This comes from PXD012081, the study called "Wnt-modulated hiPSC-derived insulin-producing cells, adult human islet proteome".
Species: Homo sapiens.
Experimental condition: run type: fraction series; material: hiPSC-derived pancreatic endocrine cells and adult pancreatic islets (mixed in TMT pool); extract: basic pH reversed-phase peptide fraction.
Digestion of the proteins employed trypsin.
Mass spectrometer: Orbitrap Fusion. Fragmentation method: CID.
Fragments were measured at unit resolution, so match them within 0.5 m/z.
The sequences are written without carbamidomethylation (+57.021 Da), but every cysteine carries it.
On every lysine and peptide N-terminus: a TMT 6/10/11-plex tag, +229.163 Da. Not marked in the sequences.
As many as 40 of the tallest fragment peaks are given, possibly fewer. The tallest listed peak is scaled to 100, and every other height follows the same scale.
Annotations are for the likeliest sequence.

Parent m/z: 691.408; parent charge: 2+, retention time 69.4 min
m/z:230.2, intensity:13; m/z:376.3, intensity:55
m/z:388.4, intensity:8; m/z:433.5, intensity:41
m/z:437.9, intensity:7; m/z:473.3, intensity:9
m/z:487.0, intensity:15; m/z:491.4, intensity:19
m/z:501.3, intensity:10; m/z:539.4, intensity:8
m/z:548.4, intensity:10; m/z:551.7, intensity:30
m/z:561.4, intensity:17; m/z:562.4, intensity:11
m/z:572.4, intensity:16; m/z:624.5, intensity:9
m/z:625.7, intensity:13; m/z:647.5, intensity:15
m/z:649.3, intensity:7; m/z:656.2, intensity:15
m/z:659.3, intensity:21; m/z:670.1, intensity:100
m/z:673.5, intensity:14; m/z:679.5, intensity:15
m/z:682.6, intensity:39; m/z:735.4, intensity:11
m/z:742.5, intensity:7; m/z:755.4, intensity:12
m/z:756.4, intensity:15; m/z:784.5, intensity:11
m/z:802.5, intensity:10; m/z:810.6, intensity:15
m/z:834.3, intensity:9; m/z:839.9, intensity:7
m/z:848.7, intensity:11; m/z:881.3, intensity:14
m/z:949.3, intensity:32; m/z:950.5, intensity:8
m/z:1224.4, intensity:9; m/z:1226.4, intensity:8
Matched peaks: y1 +K at 376.3 | y2 +G at 433.5 | y3 +D at 548.4 | y4 +V at 647.5 | y5 +Y at 810.6 | y6 +A at 881.3 | b2 +SA at 388.4 | b3 +L at 501.3 | b4 +A at 572.4 | b5 +Y at 735.4 | b6 +V at 834.3 | b7 +D at 949.3 | a3 at 473.3 | precursor-H2O++ at 682.6 | b7 isotope at 950.5
Leading candidate: SALAYVDGK
Confidence: very strong
Also possible: n/a
Modifications: only the fixed ones
Chemical formula: C57[13C]8H106N12[15N]2O18
Matched intensity: 42%
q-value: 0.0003
Source protein: Protein kinase C-binding protein NELL2 (NELL2, Q99435)
Observed mass: 1380.801 Da
Residues whose order the peaks leave open: S1-A2